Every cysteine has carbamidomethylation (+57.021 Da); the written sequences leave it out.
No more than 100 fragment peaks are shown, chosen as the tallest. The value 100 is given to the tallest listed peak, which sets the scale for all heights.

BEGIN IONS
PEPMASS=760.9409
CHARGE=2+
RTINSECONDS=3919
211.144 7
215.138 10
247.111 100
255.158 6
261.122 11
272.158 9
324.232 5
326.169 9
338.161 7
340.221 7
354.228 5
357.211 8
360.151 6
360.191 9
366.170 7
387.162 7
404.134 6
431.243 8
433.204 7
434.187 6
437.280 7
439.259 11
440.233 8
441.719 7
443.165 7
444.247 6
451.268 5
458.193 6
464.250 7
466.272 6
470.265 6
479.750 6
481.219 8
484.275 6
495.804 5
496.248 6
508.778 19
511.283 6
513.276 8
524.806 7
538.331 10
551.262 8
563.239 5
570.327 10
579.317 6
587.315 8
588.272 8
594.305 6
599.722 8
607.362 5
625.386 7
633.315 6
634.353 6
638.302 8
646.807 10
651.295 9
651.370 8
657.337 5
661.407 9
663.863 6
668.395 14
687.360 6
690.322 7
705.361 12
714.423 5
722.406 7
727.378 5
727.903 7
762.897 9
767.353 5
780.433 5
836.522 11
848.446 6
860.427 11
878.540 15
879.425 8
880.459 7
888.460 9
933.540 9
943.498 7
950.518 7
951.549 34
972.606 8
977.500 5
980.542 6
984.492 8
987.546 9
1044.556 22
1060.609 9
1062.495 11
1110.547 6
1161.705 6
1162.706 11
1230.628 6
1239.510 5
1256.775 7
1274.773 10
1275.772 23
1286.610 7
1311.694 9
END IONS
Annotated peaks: 247.111 y2 | 326.169 int PLD | 360.191 y3 | 524.806 b10^2+ | 570.327 y5 | 651.370 b6-NH3 | 668.395 b6 | 933.540 b9-H2O | 951.549 b9 | 1161.705 b11 | 1256.775 b12-H2O | 1274.773 b12
Potential peptides: {"TKPLDIPSVPILPM": 0.70, "other": 0.30}
Observed mass: 1519.867 Da

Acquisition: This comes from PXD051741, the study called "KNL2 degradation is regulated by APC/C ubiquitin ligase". The sample under study is from Arabidopsis thaliana. The sample: extract: IgG bead affinity purification, in-gel tryptic digest. Proteins were digested with trypsin. The instrument was maXis.